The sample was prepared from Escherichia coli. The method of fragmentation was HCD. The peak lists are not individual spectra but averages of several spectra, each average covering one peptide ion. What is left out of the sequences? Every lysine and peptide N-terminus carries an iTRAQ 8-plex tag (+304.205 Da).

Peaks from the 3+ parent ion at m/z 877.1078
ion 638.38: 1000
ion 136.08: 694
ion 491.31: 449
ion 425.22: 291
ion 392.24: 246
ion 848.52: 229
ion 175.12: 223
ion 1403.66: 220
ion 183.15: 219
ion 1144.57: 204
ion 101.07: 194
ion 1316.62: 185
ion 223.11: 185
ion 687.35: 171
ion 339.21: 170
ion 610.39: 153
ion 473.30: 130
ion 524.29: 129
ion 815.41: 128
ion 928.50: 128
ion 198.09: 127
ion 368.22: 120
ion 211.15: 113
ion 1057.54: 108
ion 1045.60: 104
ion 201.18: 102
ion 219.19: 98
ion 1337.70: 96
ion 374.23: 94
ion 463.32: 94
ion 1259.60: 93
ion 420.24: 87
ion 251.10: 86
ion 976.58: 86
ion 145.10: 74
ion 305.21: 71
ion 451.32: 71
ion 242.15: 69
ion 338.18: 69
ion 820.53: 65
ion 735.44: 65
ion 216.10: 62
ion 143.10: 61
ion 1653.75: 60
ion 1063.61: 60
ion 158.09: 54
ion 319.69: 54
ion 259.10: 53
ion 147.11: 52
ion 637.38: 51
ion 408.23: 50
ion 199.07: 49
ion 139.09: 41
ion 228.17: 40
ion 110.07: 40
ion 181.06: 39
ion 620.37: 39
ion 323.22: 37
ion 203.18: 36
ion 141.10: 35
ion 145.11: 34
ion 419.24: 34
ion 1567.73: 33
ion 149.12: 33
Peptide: SVFPIQSYSGN(deam)SELQYVSYR [99%]
Elemental formula: C112[13C]7H177N28[15N]O38
Calculated monoisotopic mass: 2628.3015 Da
Matched intensity: 82%
From protein: DNA-directed RNA polymerase subunit beta (rpoB, P0A8V2)
Protein positions: 55-74
Taxon: Escherichia coli
Fragment ions: 101.07 -> imm Q; 136.08 -> imm Y; 158.09 -> y1-NH3; 175.12 -> y1; 183.15 -> internal PI-CO; 198.09 -> internal QS-H2O; 211.15 -> internal PI; 216.10 -> internal QS; 223.11 -> internal SY-CO; 242.15 -> internal IQ; 251.10 -> internal SY; 305.21 -> tag ion; 338.18 -> y2; 339.21 -> internal PIQ; 392.24 -> b1; 425.22 -> y3; 463.32 -> a2; 473.30 -> b2-H2O; 491.31 -> b2; 524.29 -> y4; 610.39 -> a3; 620.37 -> b3-H2O; 638.38 -> b3; 687.35 -> y5; 735.44 -> b4; 815.41 -> y6; 820.53 -> a5; 848.52 -> b5; 928.50 -> y7; 976.58 -> b6; 1045.60 -> b7-H2O; 1057.54 -> y8; 1063.61 -> b7; 1144.57 -> y9; 1259.60 -> y10; 1316.62 -> y11; 1403.66 -> y12; 1653.75 -> y14